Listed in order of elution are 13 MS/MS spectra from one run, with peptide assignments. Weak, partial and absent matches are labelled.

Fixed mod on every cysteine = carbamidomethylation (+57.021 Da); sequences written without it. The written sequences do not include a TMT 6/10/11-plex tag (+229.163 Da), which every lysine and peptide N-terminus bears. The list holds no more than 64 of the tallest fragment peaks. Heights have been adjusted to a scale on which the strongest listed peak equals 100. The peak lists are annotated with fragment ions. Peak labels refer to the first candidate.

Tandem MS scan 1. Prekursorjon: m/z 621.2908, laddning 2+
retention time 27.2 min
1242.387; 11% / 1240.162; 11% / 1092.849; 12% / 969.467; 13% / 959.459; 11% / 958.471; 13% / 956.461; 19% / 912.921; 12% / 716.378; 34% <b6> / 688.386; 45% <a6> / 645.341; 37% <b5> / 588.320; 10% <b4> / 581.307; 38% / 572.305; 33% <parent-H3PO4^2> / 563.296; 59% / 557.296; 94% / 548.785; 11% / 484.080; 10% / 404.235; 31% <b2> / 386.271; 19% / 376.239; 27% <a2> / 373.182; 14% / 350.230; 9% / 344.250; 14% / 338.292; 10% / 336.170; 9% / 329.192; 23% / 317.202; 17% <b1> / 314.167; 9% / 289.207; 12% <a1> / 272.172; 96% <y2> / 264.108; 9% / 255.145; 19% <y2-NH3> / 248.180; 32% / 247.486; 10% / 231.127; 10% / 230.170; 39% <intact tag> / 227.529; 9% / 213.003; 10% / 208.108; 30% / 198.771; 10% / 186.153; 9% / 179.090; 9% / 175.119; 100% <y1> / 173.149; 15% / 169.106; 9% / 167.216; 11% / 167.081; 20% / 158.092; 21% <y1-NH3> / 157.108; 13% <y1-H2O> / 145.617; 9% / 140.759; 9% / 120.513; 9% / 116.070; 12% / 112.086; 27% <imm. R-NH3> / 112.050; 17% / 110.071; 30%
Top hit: SSPSGASS(+79.97)PR, 95%
Elemental formula: C44[13C]4H82N14[15N]O21P
Monoisotopic mass: 1240.5652 Da

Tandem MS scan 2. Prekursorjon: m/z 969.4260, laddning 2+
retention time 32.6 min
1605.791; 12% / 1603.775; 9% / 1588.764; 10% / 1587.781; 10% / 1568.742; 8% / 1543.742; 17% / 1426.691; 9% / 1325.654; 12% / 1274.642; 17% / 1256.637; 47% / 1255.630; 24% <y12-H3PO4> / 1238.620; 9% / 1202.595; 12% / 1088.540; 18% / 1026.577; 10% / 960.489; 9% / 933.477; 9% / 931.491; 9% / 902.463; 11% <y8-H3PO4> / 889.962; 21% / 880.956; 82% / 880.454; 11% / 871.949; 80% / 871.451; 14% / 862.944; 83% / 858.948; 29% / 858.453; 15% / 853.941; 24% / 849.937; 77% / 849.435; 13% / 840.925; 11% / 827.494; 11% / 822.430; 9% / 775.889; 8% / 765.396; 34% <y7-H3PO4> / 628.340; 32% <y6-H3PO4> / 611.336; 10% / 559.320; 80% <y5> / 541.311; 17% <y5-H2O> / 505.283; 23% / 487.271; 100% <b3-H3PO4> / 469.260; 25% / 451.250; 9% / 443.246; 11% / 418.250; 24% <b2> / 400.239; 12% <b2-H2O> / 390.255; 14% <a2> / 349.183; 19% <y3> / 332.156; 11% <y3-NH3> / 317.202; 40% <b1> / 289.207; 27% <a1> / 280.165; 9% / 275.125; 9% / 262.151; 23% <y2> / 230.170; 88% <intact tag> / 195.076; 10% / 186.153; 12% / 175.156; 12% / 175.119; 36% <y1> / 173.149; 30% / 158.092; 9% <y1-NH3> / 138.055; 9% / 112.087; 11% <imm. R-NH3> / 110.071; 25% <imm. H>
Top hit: STS(+79.97)PAGQHHS(+79.97)PISSR, 99%
Elemental formula: C71[13C]4H123N24[15N]O31P2
Monoisotopic mass: 1936.8397 Da

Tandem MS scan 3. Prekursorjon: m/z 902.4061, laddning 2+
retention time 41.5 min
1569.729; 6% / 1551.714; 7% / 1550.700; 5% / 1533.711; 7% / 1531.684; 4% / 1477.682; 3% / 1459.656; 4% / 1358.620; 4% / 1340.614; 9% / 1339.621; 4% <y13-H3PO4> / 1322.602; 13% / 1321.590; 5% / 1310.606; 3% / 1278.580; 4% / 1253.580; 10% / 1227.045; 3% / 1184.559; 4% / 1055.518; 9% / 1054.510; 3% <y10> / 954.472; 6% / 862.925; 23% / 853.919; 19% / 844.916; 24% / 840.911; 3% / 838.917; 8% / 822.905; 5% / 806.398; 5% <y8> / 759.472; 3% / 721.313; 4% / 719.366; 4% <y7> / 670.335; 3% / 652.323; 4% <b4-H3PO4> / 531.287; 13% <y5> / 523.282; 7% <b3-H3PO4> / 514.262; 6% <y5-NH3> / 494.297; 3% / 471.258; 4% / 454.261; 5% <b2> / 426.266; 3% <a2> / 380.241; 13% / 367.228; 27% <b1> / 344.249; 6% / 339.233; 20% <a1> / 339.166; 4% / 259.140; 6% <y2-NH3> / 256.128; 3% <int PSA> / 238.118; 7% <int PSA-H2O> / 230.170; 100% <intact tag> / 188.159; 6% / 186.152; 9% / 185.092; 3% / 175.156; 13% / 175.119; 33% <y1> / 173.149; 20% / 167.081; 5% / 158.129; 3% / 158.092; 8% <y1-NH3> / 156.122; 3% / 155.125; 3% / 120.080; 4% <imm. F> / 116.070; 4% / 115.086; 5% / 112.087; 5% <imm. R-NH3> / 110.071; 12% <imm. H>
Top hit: HSS(+79.97)ETFSSTPSATR, 80%; alternatively HSSET(+79.97)FSSTPSATR, 15%

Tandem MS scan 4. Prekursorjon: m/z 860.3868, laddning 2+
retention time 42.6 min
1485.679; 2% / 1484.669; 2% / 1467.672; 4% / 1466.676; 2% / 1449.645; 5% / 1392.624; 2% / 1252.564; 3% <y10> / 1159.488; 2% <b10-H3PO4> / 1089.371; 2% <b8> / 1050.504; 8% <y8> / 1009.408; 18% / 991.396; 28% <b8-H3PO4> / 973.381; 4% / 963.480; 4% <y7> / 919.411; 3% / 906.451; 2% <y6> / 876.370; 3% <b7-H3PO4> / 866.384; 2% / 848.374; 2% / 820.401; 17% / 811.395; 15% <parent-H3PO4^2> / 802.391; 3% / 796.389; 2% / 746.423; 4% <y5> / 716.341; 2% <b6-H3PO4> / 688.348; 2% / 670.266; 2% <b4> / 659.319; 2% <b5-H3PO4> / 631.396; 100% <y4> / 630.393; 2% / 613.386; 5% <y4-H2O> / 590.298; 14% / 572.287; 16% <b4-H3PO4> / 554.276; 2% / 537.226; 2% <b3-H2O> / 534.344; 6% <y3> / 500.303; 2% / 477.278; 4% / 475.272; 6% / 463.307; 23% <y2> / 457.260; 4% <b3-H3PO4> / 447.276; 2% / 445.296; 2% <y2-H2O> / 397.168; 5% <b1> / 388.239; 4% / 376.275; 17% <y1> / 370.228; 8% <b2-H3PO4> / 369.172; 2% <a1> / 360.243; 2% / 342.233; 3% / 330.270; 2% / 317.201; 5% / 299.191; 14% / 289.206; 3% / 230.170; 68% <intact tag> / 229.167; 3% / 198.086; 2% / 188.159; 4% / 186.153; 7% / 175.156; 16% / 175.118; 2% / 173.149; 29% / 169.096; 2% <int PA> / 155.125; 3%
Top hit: S(+79.97)ASDSGCDPASK, 95%
Elemental formula: C60[13C]8H113N16[15N]2O29PS
Monoisotopic mass: 1718.7588 Da

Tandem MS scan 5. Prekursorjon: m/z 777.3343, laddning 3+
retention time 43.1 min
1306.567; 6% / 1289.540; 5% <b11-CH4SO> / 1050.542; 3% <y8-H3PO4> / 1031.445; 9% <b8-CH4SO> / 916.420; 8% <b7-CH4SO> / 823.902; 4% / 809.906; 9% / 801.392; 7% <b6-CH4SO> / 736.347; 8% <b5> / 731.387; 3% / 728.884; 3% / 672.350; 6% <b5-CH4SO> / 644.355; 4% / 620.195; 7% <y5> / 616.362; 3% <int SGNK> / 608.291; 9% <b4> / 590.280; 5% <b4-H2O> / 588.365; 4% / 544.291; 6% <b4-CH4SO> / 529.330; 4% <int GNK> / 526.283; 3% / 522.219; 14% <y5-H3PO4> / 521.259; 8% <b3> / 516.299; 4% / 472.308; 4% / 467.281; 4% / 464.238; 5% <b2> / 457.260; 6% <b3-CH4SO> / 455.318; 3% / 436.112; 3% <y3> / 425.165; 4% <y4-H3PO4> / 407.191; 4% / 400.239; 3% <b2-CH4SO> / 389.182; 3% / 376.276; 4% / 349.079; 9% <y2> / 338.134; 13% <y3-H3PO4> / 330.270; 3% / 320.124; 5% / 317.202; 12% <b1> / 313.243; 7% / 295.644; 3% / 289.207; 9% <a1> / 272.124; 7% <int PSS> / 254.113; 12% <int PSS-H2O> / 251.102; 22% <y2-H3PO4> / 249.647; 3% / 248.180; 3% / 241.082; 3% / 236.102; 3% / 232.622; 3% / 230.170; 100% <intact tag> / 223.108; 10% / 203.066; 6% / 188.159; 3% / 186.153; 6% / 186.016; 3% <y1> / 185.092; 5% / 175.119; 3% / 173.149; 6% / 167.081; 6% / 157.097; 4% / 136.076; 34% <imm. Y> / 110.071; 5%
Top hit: SM(+15.99)GSQEDDSGNKPSSYS(+79.97), 95%
Elemental formula: C85[13C]8H147N22[15N]2O41PS
Monoisotopic mass: 2328.9823 Da

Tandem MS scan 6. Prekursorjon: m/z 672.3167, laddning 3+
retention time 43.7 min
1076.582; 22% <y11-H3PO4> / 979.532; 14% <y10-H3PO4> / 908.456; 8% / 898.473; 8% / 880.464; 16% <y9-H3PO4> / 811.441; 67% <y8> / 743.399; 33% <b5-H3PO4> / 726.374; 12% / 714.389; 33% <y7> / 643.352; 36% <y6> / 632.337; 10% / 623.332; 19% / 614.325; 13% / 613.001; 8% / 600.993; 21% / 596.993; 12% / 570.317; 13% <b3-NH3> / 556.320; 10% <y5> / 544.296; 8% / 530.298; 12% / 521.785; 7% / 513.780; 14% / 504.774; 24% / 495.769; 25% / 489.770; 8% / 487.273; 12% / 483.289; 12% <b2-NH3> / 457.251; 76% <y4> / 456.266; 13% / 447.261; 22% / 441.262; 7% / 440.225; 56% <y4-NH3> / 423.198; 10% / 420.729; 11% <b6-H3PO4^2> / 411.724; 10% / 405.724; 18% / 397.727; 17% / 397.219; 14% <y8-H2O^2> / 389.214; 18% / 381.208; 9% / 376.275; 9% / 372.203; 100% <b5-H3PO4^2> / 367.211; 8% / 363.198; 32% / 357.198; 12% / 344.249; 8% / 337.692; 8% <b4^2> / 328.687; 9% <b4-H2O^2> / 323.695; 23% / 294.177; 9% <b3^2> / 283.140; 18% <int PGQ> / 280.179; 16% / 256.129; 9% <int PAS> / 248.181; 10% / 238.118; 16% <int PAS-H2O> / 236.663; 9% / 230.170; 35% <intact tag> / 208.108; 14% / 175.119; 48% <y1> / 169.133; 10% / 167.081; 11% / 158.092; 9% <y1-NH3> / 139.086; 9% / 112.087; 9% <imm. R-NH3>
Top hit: RNSSS(+79.97)PVS(+79.97)PASVPGQR, 80%; alternatively RNSS(+79.97)SPVS(+79.97)PASVPGQR, 20%

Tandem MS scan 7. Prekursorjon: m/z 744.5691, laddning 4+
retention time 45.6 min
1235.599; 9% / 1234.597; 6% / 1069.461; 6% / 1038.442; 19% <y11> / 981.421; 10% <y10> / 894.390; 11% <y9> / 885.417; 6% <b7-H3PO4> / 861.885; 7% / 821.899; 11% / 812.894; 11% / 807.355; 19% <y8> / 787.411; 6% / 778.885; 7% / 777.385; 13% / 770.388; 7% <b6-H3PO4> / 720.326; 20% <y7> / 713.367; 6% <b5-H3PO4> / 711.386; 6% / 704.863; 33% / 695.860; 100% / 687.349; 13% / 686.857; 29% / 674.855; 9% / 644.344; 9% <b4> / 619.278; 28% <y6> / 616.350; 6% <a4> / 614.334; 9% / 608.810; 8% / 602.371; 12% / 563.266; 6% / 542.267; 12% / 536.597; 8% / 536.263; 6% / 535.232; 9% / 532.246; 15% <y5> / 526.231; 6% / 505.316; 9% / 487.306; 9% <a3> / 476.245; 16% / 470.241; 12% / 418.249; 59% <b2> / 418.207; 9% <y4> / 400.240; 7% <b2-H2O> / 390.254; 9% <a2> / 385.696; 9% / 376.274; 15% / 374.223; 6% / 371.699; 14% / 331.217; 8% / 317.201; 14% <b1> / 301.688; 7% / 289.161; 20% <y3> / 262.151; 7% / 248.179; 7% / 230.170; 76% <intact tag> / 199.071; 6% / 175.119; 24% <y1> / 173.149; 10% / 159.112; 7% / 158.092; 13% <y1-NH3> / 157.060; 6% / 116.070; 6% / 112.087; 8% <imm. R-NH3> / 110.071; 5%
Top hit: STPES(+79.97)GDS(+79.97)DKESVGSSSTSNEGGR, 50%; alternatively STPES(+79.97)GDSDKES(+79.97)VGSSSTSNEGGR, 45%

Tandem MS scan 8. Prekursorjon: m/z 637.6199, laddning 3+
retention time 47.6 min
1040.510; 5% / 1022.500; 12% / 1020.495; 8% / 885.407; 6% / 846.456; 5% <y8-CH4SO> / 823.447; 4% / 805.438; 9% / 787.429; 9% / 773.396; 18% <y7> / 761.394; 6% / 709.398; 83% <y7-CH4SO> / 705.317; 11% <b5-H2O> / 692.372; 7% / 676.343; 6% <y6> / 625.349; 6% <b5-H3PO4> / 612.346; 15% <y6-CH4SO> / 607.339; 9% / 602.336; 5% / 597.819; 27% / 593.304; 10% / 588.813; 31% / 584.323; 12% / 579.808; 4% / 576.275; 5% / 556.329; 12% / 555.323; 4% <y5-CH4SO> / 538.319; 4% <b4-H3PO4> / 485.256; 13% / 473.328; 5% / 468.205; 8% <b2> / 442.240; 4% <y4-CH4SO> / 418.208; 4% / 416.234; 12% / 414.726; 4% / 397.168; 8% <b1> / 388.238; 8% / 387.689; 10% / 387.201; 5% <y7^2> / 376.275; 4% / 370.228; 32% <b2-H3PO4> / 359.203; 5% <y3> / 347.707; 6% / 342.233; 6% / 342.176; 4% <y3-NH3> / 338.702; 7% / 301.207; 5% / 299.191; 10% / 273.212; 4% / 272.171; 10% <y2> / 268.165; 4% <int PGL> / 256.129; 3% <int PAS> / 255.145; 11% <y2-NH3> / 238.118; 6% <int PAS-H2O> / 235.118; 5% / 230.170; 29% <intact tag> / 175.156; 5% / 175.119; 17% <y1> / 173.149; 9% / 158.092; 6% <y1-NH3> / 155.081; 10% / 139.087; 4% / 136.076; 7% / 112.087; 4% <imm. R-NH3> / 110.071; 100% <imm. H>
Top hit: S(+79.97)APASPT(+79.97)HPGLM(+15.99)SPR, 70%; alternatively SAPAS(+79.97)PT(+79.97)HPGLM(+15.99)SPR, 15%; alternatively S(+79.97)APAS(+79.97)PTHPGLM(+15.99)SPR, 10%

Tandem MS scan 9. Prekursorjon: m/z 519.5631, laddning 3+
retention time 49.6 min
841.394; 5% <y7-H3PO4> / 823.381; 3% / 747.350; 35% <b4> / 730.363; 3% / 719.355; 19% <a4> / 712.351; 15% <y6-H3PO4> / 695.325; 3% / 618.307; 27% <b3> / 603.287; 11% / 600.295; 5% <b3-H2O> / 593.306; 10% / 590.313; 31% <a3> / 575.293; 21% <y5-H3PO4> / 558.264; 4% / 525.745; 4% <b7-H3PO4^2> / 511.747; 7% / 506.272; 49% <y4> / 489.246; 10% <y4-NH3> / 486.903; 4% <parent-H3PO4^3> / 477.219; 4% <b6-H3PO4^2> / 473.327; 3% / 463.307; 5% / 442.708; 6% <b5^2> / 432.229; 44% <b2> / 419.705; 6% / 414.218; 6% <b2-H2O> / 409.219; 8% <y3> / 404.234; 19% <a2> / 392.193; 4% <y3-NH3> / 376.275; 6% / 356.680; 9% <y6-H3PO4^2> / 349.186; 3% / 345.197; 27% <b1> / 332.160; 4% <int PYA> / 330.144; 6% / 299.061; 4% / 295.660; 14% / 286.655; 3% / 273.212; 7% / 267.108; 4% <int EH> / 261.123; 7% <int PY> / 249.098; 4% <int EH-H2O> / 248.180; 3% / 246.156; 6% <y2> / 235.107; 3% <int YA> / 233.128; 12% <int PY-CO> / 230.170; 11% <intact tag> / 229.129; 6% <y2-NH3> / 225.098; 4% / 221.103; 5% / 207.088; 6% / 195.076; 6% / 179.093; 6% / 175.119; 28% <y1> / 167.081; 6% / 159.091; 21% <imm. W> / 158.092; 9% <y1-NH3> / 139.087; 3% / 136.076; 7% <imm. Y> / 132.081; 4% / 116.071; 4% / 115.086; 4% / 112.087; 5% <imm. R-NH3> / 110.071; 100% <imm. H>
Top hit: DSWEHS(+79.97)PYAR, 99%
Elemental formula: C63[13C]4H95N17[15N]O23P
Monoisotopic mass: 1555.6660 Da

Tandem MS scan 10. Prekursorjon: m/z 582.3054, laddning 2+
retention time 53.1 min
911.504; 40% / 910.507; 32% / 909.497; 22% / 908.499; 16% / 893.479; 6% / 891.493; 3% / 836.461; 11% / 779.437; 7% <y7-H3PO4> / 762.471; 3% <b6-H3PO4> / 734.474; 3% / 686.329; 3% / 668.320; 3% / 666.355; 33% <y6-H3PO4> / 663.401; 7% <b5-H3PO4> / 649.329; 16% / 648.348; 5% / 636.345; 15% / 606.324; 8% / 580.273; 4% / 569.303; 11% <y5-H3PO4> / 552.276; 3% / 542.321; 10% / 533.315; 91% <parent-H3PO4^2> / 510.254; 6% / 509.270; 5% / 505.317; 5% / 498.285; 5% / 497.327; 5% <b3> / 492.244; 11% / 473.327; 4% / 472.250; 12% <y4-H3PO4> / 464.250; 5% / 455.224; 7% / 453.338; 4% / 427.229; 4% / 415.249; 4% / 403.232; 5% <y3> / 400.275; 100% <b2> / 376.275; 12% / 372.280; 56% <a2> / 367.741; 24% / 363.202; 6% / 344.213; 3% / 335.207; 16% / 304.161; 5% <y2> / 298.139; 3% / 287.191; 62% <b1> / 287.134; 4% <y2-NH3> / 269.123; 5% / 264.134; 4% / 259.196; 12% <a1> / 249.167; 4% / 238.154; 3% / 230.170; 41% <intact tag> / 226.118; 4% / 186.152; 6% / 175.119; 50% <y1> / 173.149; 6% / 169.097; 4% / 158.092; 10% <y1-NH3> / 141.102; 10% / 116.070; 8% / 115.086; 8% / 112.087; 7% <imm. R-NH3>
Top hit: GLPPS(+79.97)VER, 99%
Elemental formula: C45[13C]4H84N12[15N]O17P
Monoisotopic mass: 1162.5950 Da

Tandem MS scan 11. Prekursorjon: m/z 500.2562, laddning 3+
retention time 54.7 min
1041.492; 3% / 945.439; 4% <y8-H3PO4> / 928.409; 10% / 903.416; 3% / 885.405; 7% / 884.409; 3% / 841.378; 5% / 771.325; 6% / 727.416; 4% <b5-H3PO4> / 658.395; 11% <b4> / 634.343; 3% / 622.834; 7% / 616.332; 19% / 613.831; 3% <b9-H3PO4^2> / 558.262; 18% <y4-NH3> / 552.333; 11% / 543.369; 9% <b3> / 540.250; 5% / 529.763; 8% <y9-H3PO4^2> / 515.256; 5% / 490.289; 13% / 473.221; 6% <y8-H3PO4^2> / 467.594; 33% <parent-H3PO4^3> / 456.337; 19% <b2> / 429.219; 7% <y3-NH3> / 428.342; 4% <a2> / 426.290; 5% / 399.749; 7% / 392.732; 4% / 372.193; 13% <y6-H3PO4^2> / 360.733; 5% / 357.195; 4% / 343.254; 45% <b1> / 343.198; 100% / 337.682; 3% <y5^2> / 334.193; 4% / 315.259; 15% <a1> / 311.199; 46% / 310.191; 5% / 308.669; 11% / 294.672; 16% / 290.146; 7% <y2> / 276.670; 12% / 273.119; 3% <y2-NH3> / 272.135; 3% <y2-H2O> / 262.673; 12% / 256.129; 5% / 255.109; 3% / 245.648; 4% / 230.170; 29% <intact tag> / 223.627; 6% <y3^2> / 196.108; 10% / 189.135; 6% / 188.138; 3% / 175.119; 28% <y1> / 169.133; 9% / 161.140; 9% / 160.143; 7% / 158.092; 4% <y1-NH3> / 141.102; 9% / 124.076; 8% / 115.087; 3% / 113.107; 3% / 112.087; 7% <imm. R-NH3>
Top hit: LISDS(+79.97)VERDR, 99%
Elemental formula: C56[13C]4H105N17[15N]O24P
Monoisotopic mass: 1497.7391 Da

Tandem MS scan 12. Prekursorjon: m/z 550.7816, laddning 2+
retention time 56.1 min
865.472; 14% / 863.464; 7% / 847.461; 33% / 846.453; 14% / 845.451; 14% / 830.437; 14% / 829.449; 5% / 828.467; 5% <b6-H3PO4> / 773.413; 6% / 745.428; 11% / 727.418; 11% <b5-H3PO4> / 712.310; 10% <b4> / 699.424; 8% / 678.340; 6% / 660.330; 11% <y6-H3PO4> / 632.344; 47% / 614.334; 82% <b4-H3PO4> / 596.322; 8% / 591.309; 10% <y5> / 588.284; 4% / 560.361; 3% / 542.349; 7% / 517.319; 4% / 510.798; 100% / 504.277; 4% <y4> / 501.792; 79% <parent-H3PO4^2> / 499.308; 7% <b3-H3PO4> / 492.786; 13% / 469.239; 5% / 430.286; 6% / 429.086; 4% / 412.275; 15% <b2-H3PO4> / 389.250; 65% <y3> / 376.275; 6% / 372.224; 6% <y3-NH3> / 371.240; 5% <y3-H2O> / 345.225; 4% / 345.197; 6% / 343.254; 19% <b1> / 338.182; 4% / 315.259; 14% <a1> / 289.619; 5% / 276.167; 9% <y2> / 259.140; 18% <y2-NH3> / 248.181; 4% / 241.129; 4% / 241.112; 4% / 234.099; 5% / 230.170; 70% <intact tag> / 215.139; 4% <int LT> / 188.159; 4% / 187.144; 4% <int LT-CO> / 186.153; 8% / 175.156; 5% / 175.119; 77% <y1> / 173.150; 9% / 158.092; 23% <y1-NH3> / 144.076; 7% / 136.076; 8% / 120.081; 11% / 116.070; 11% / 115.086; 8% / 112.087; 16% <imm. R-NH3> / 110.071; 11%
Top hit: LS(+79.97)SDLTR, 80%; alternatively LSS(+79.97)DLTR, 15%

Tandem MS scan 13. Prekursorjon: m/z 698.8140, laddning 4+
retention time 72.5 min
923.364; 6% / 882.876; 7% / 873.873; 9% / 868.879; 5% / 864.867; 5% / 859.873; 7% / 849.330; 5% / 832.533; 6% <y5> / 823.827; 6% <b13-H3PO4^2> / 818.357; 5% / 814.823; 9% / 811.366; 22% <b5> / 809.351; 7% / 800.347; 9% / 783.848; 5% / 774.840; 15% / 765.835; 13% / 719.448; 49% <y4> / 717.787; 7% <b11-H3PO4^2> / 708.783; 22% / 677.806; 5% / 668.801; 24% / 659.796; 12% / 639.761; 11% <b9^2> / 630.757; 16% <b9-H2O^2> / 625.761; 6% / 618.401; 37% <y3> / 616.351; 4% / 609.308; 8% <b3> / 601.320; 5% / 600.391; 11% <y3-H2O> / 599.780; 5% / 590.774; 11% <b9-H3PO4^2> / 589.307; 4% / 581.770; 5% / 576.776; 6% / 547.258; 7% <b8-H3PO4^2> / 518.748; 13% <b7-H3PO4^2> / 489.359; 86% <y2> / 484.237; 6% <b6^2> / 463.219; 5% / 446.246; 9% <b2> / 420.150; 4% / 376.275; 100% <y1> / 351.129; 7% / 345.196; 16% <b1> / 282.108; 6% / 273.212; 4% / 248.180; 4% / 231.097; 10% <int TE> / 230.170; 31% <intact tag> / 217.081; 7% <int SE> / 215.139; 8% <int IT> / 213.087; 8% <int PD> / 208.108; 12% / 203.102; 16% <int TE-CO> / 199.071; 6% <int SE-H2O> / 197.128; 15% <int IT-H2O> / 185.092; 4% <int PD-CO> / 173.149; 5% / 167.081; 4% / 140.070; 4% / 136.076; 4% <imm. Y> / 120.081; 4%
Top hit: DTYSDRS(+79.97)GSSS(+79.97)PDSEITELK, 60%; alternatively DTYSDRS(+79.97)GSSSPDS(+79.97)EITELK, 15%; alternatively DTYSDRS(+79.97)GSS(+79.97)SPDSEITELK, 15%; alternatively DTYSDRS(+79.97)GS(+79.97)SSPDSEITELK, 5%

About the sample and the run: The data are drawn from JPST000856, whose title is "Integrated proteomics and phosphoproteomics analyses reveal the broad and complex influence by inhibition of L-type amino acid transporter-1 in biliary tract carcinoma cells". Sample: Homo sapiens. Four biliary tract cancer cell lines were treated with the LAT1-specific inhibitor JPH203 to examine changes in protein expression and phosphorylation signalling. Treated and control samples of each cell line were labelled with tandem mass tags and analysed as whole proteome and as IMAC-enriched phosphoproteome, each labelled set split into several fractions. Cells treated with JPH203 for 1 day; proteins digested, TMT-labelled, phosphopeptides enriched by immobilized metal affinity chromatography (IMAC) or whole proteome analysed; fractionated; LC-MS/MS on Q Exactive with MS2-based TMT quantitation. Conditions of this sample: strain: KKU-055; material: biliary tract cancer cells; extract: IMAC phosphopeptide enrichment. Protein cleavage by trypsin. For these measurements the instrument was Q Exactive.